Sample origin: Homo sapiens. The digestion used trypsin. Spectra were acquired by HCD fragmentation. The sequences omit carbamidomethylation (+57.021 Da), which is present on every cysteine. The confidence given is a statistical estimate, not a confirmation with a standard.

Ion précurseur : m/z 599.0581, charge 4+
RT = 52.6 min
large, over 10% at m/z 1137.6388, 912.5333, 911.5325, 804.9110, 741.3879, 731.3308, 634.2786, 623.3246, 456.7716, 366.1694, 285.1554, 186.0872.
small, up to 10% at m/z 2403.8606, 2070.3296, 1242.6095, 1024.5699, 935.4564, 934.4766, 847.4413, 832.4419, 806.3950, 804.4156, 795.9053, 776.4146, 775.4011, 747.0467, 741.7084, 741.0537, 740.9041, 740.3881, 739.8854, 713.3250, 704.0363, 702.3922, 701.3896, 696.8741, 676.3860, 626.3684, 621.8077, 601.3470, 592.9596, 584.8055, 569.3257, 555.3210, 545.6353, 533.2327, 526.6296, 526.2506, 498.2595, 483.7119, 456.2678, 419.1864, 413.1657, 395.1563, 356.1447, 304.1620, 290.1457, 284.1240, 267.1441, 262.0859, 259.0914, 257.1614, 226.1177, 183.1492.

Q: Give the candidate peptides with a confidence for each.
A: GPEELPTGNKKPPGFLPTNEDR - confident

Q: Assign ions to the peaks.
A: 284.1240 [b3], 290.1457 [y2], 356.1447 [internal PEE], 366.1694 [y6²⁺], 395.1563 [b4-H2O], 413.1657 [b4], 419.1864 [y3], 526.2506 [b5], 533.2327 [y4], 584.8055 [y21⁴⁺], 621.8077 [y11²⁺], 623.3246 [y17³⁺], 634.2786 [y5], 704.0363 [y19³⁺], 713.3250 [y6-H2O], 731.3308 [y6], 740.9041 [y13-H2O²⁺], 741.3879 [y13-NH3²⁺], 747.0467 [y20³⁺], 775.4011 [b15²⁺], 934.4766 [y17²⁺], 1242.6095 [y11]